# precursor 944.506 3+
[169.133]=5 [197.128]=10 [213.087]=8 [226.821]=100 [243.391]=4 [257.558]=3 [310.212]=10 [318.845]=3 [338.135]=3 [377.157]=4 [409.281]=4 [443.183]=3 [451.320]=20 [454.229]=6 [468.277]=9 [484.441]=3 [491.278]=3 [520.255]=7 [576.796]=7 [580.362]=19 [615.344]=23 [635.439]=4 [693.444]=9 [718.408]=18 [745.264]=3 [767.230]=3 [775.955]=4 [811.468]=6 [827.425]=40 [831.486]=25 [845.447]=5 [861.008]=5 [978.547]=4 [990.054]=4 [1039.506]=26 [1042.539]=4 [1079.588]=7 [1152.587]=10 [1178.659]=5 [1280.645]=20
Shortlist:
- [TMTpro]-YFPDPDLQPVIVTDSM[Oxidation]IEK[TMTpro] (prob. 0.99)
Mods: a TMTpro tag on the N-terminus, oxidation on M16 and a TMTpro tag on K19
Matched intensity: 47%
Bonds covered: 10 of 18
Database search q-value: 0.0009
From protein: Aspartyl/glutamyl-tRNA(Asn/Gln) amidotransferase subunit B (gatB, P61341)
Species: Bdellovibrio bacteriovorus
Observed mass: 2830.496 Da
Annotation: 310.212 = int PVI, 409.281 = int PVIV, 451.320 = y1, 454.229 = int PDLQ, 468.277 = b1, 580.362 = y2, 615.344 = b2, 693.444 = y3, 827.425 = b4, 978.547 = y6-CH4SO, 1039.506 = b6, 1042.539 = y6, 1079.588 = y7-CH4SO, 1152.587 = b7, 1178.659 = y8-CH4SO, 1280.645 = b8

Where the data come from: The specimen is from Bdellovibrio bacteriovorus HD100. Sample conditions: strain: HD100 and K-12 MG1655; material: cell pellet; genotype: wild type; medium: Ca/HEPES buffer. Proteolytic enzyme: trypsin. Instrument | Orbitrap Fusion Lumos.